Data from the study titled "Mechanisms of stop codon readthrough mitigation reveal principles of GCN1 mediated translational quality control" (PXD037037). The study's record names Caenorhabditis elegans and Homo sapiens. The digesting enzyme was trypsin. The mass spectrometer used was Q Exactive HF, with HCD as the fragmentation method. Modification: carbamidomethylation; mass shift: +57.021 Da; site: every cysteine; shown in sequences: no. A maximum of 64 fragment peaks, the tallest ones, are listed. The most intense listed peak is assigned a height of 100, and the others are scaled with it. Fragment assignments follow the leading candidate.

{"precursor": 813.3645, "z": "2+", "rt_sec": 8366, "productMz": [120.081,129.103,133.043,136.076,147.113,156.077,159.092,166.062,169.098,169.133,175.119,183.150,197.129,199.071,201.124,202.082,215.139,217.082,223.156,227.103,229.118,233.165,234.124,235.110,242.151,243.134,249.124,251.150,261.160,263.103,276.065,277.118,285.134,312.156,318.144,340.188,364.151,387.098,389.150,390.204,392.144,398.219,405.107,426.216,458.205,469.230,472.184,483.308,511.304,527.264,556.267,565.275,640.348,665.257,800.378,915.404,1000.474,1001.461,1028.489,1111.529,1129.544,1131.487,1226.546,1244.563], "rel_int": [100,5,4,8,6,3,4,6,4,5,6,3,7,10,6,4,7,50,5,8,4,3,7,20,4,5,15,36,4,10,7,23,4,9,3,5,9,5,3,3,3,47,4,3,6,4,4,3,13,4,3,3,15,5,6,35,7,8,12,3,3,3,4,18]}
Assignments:
| m/z | ion |
|---|---|
| 251.150 | b2 +LH |
| 398.219 | b3 +F |
| 511.304 | b4 +I |
| 640.348 | b5 +E |
| 800.378 | b6 +C |
| 915.404 | b7 +D |
| 458.205 | b7(2+) |
| 1028.489 | b8 +L |
| 1129.544 | b9 +T |
| 565.275 | b9(2+) |
| 1244.563 | b10 +D |
| 217.082 | y2-H2O |
| 364.151 | y3-H2O |
| 1111.529 | b9-H2O |
| 556.267 | b9-H2O(2+) |
| 1226.546 | b10-H2O |
| 223.156 | a2 |
| 483.308 | a4 |
| 197.129 | internal LT-H2O |
| 201.124 | internal DL-CO |
| 215.139 | internal LT |
| 229.118 | internal DL |
| 233.165 | internal FI-CO |
| 235.110 | internal DF-CO |
| 243.134 | internal IE |
| 249.124 | internal FE-CO |
| 261.160 | internal FI |
| 263.103 | internal DF |
| 276.065 | internal CD |
| 277.118 | internal FE |
| 285.134 | internal HF |
| 387.098 | internal ECD-H2O |
| 389.150 | internal CDL |
| 390.204 | internal FIE |
| 392.144 | internal DFE |
| 405.107 | internal ECD |
| 527.264 | internal HFIE |
| 120.081 | imm(F) |
| 133.043 | imm(C(cam)) |
Candidates:
* LHFIECDLTDFES: high, 99%
PTMs: only the fixed ones | Calculated monoisotopic mass: 1624.7079 Da | Precursor mass error: +4.0 ppm | Intensity explained: 80% | Bonds covered: 9 of 12 | From protein: DeHydrogenases, Short chain (dhs-22, Q9XVS9) | Residues: 100-112 | Taxon: Caenorhabditis elegans | Measured neutral mass: 1624.714 Da | Order taken from the database: L1-H2, F11-S13